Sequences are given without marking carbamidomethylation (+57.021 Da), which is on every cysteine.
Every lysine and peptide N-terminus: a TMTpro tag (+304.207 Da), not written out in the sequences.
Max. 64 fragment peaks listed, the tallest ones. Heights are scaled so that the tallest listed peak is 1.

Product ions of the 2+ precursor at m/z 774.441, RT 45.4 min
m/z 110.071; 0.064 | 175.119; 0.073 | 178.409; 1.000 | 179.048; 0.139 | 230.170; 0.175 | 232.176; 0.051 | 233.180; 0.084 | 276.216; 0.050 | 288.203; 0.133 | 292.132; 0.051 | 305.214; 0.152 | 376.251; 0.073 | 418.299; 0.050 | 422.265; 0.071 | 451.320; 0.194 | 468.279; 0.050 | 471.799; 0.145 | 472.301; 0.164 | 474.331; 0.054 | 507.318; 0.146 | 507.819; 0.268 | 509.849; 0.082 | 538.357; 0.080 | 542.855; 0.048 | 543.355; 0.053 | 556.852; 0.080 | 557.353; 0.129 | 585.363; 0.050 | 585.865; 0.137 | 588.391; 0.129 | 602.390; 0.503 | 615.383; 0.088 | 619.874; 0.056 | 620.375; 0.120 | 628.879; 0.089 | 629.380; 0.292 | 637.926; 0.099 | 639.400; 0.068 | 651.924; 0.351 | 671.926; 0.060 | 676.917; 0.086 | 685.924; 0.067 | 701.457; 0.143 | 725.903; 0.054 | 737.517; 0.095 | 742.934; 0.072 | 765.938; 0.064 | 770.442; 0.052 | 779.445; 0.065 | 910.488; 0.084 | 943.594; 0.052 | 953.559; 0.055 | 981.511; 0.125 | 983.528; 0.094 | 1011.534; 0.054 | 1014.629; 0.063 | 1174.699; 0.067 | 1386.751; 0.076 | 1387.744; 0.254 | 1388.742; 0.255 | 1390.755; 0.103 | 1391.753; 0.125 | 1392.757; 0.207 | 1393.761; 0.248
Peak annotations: 451.320 y(1), 305.214 intact tag, 538.357 y(2), 639.400 y(3), 765.938 precursor-NH3++, 770.442 y(4)
Interpretation: SSWLMTSK (likely)

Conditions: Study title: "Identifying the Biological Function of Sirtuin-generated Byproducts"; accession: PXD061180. Sample species: Homo sapiens. Experimental condition: strain: HCT116; material: cell lysate; extract: soluble fraction after 48-58 °C heat gradient; multiplexed treatments: water control, O-acetyl-ADP-ribose, ADP-ribose, nicotinamide, NAD, AMP (1 mM each). The protease used was trypsin. Instrument: Orbitrap Fusion Lumos; fragmentation: HCD.